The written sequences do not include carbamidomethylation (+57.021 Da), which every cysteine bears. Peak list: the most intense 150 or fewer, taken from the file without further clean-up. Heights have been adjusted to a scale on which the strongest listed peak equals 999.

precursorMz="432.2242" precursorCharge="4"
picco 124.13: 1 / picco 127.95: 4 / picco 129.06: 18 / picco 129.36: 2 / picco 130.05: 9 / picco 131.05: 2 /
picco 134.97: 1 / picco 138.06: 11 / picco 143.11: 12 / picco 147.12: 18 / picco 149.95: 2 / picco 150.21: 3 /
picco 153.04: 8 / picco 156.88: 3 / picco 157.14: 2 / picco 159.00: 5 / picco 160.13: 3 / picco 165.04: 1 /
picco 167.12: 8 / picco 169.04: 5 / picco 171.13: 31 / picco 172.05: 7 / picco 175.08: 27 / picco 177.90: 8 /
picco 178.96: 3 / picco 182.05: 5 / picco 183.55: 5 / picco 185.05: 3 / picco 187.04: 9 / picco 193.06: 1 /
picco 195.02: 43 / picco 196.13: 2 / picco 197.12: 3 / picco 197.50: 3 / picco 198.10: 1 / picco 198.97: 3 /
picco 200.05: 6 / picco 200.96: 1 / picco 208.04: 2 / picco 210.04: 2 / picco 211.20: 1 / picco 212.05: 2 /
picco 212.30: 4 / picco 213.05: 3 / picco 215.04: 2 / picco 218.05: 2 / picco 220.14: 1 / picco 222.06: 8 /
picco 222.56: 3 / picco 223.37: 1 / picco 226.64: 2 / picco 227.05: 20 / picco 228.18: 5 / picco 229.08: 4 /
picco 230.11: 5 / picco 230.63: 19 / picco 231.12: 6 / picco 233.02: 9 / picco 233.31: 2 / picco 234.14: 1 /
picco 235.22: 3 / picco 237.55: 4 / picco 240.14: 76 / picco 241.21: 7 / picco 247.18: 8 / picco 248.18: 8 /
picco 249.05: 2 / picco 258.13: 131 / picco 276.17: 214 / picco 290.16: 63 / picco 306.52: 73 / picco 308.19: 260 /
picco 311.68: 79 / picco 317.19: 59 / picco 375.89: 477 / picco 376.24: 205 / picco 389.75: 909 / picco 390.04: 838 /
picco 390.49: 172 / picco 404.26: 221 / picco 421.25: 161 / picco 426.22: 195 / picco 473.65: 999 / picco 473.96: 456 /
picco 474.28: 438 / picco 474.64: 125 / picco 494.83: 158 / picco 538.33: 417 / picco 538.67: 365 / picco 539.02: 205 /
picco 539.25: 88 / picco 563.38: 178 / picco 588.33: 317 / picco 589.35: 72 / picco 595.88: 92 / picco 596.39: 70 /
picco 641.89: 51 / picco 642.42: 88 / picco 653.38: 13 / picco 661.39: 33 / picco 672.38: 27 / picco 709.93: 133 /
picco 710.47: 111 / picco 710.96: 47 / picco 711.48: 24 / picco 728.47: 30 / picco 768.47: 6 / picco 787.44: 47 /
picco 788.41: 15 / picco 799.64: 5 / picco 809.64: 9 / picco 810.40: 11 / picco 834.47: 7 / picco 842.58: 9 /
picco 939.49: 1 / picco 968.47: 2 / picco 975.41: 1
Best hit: IGHPMSWHQAHAVVR 99%
PTMs: none
Monoisotopic mass: 1724.8682 Da
Mass error: -0.3 ppm
Share of listed intensity explained: 23%
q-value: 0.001
Explained peaks: 473.96 -> b(8) 2+ | 538.67 -> y(14) 3+ | 308.19 -> b(3) | 426.22 -> y(4)-H2O | 563.38 -> y(5)-H2O | 390.49 -> y(7) 2+ | 709.93 -> y(12) 2+ | 595.88 -> y(10) 2+ | 306.52 -> y(8) 3+ | 290.16 -> b(3)-H2O | 641.89 -> b(11) 2+ | 661.39 -> y(11) 2+ | 171.13 -> b(2) | 175.08 -> y(1)

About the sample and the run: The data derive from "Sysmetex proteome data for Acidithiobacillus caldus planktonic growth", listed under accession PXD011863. The specimen is from Acidithiobacillus caldus. Part of a biomining project studying planktonic and mineral-attached (biofilm) cells of acidophilic bacteria during chalcopyrite bioleaching, alone or in combinations and inoculation orders. This dataset holds proteomes of planktonic Acidithiobacillus caldus cells. Sample conditions: material: planktonic cells. Proteolysis: trypsin. The instrument in this experiment was LTQ Orbitrap Elite. Fragment m/z values are accurate only to about 0.5.